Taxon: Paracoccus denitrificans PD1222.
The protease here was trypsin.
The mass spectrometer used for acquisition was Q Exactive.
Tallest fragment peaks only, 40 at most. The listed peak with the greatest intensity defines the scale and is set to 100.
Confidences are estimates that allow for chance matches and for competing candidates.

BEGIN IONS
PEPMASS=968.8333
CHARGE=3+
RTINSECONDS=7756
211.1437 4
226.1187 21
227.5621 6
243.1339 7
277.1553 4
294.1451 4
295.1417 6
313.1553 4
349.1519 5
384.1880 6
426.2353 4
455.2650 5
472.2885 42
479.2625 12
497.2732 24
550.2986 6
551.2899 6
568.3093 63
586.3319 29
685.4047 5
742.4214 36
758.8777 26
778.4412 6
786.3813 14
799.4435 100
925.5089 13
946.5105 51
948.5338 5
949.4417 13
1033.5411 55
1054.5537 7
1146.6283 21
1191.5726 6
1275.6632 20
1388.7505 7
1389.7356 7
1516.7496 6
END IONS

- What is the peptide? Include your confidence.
  APQSLAPLFEQGNYLELSFGGVNPTVR (confidence 0.99)

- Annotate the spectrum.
  internal-PL = 211.1437, internal-PQ = 226.1187, internal-LE = 243.1339, internal-YL = 277.1553, internal-SFGG = 349.1519, b4 = 384.1880, internal-PQSL = 426.2353, y4-NH3 = 455.2650, y4 = 472.2885, b5-H2O = 479.2625, b5 = 497.2732, b6-H2O = 550.2986, b6-NH3 = 551.2899, b6 = 568.3093, y5 = 586.3319, y6 = 685.4047, y7 = 742.4214, b8 = 778.4412, y8 = 799.4435, b9 = 925.5089, y9 = 946.5105, y10 = 1033.5411, b10 = 1054.5537, y11 = 1146.6283, y12 = 1275.6632, y13 = 1388.7505, b14 = 1516.7496

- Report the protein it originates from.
  Membrane protein involved in aromatic hydrocarbon degradation (Pden_0590, A1AZK8), residues 26 to 52.

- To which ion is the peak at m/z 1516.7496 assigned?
  That peak, m/z 1516.7496, is b14: the first 14 residues (APQSLAPLFEQGNY), charge 1+.

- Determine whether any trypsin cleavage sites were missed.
  No.

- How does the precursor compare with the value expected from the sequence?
  The deviation from the calculated m/z of 968.8345 is -1.3 ppm.